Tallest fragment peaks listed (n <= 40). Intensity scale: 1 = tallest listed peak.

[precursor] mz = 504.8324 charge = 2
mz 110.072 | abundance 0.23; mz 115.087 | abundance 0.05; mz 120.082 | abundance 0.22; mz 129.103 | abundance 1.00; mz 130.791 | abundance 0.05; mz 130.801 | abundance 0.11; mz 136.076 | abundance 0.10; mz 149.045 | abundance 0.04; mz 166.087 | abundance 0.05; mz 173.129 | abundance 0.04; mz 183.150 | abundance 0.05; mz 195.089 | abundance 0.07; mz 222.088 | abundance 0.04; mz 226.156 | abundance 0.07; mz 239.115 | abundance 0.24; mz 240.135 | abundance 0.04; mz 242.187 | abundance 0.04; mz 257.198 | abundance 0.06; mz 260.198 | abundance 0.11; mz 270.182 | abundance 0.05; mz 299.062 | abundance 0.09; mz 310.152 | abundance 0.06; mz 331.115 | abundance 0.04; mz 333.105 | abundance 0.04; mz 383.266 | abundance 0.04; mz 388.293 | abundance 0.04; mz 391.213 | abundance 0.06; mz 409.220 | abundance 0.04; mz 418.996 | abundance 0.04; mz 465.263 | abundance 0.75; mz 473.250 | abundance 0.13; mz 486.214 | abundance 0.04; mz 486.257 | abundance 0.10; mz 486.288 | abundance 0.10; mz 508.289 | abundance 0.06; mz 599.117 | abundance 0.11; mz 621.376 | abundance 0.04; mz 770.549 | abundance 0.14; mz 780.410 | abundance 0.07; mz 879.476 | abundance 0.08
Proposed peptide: THAVVIKKL - secure, 99%
Formula: C47H85N13O11
Calculated mass: 1007.6492 Da
Error: +1.1 ppm
Intensity explained: 24%
Bond coverage: 6 of 8
Observed mass: 1007.650 Da
Residues whose order the peaks leave open: T1-H2, K8-L9
Explained peaks: {"110.072": "immonium H", "239.115": "b2", "242.187": "y2-H2O", "260.198": "y2", "270.182": "int(AVV)", "310.152": "b3", "383.266": "int(AVVI)", "388.293": "y3", "391.213": "b4-H2O", "409.220": "b4", "508.289": "b5", "621.376": "b6", "770.549": "y7"}

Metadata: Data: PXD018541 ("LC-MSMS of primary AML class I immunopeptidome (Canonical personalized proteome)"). Taxon: Homo sapiens. Experimental condition: material: leukemic blasts; clinical group: acute myeloid leukemia; extract: MHC class I peptides. The peptides were measured without protease digestion. Mass spectrometer: Q Exactive HF.